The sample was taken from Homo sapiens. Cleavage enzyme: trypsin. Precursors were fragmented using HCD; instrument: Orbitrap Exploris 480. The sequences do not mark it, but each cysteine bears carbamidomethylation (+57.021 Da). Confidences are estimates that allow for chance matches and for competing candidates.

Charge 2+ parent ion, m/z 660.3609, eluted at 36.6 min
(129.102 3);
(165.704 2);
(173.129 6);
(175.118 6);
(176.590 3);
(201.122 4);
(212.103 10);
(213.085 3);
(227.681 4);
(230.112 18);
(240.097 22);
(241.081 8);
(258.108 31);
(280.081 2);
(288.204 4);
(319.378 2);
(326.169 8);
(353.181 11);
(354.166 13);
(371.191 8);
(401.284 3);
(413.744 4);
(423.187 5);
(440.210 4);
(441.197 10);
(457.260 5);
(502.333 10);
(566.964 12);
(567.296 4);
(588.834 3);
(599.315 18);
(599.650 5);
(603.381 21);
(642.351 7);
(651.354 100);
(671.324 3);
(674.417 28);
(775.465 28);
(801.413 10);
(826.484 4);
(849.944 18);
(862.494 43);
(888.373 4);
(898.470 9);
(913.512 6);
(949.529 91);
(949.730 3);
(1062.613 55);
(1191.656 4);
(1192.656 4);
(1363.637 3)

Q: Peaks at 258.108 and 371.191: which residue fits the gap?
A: The spacing comes out at 113.083. That corresponds to leucine or isoleucine (L/I), residue mass 113.084.

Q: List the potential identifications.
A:
1. QEISSTATTILR [0.99]

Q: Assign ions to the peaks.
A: 173.129 = internal-IS-28; 175.118 = y1; 201.122 = internal-IS; 230.112 = a2; 240.097 = b2-18; 241.081 = b2-17; 258.108 = b2; 288.204 = y2; 353.181 = b3-18; 354.166 = b3-17; 371.191 = b3; 401.284 = y3; 440.210 = b4-18; 441.197 = b4-17; 502.333 = y4; 603.381 = y5; 651.354 = prec-18^2+; 674.417 = y6; 775.465 = y7; 862.494 = y8; 949.529 = y9; 1062.613 = y10; 1191.656 = y11; 1192.656 = y11 13C